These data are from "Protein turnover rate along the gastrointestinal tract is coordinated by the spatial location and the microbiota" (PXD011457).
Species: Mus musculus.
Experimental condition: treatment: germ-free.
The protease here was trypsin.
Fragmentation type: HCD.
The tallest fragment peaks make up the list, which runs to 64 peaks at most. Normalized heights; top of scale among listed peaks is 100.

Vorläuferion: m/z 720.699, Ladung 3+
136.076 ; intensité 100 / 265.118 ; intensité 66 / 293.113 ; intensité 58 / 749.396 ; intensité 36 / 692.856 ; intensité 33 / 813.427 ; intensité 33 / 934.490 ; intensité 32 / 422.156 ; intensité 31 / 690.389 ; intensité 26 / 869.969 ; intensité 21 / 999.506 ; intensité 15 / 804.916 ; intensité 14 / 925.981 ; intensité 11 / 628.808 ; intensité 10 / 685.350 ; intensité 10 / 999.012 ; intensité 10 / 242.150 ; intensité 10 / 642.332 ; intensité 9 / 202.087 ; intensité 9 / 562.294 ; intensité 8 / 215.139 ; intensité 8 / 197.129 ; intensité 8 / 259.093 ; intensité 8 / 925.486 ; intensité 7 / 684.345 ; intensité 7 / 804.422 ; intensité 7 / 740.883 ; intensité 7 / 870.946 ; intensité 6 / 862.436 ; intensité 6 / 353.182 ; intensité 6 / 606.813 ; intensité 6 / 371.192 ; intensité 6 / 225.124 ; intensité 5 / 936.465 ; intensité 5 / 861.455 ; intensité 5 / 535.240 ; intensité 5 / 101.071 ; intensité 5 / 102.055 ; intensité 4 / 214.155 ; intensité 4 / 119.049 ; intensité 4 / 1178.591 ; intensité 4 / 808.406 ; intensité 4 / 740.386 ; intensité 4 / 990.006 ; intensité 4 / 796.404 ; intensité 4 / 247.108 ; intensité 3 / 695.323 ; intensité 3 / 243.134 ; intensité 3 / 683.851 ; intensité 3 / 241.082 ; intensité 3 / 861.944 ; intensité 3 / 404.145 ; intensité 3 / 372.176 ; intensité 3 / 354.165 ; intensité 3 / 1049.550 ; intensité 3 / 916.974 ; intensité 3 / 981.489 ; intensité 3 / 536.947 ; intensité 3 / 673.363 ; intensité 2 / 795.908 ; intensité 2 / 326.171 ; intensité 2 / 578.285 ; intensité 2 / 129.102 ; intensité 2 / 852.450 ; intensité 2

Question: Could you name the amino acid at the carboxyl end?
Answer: Lysine [K].

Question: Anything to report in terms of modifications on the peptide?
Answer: No, none.

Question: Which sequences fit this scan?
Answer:
* YEELQITAGRHGDSVRNSK (secure)

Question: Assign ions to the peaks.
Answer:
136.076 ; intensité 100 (imm(Y)) / 265.118 ; intensité 66 (a2) / 293.113 ; intensité 58 (b2) / 749.396 ; intensité 36 (y14^2+) / 692.856 ; intensité 33 (y13^2+) / 813.427 ; intensité 33 (y15^2+) / 934.490 ; intensité 32 (y17^2+) / 422.156 ; intensité 31 (b3) / 690.389 ; intensité 26 (y6) / 869.969 ; intensité 21 (y16^2+) / 999.506 ; intensité 15 (y18^2+ M+1) / 804.916 ; intensité 14 (y15-NH3^2+) / 925.981 ; intensité 11 (y17-NH3^2+) / 628.808 ; intensité 10 (none) / 685.350 ; intensité 10 (none) / 999.012 ; intensité 10 (y18^2+) / 242.150 ; intensité 10 (internal LQ) / 642.332 ; intensité 9 (y12^2+) / 202.087 ; intensité 9 (none) / 562.294 ; intensité 8 (none) / 215.139 ; intensité 8 (internal IT) / 197.129 ; intensité 8 (internal IT-H2O) / 259.093 ; intensité 8 (internal EE) / 925.486 ; intensité 7 (y17-H2O^2+) / 684.345 ; intensité 7 (y13-NH3^2+) / 804.422 ; intensité 7 (y15-H2O^2+) / 740.883 ; intensité 7 (y14-NH3^2+) / 870.946 ; intensité 6 (none) / 862.436 ; intensité 6 (y8) / 353.182 ; intensité 6 (internal ELQ-H2O) / 606.813 ; intensité 6 (y11^2+) / 371.192 ; intensité 6 (internal ELQ) / 225.124 ; intensité 5 (internal EL-H2O) / 936.465 ; intensité 5 (none) / 861.455 ; intensité 5 (y16-NH3^2+) / 535.240 ; intensité 5 (b4) / 101.071 ; intensité 5 (imm(Q)) / 102.055 ; intensité 4 (imm(E)) / 214.155 ; intensité 4 (internal LQ-CO) / 119.049 ; intensité 4 (none) / 1178.591 ; intensité 4 (none) / 808.406 ; intensité 4 (none) / 740.386 ; intensité 4 (y14-H2O^2+) / 990.006 ; intensité 4 (y18-H2O^2+) / 796.404 ; intensité 4 (none) / 247.108 ; intensité 3 (none) / 695.323 ; intensité 3 (none) / 243.134 ; intensité 3 (internal EL) / 683.851 ; intensité 3 (y13-H2O^2+) / 241.082 ; intensité 3 (internal EE-H2O) / 861.944 ; intensité 3 (none) / 404.145 ; intensité 3 (b3-H2O) / 372.176 ; intensité 3 (internal EEL) / 354.165 ; intensité 3 (internal EEL-H2O) / 1049.550 ; intensité 3 (none) / 916.974 ; intensité 3 (none) / 981.489 ; intensité 3 (y9-H2O) / 536.947 ; intensité 3 (none) / 673.363 ; intensité 2 (y6-NH3) / 795.908 ; intensité 2 (none) / 326.171 ; intensité 2 (none) / 578.285 ; intensité 2 (none) / 129.102 ; intensité 2 (y1-H2O) / 852.450 ; intensité 2 (none)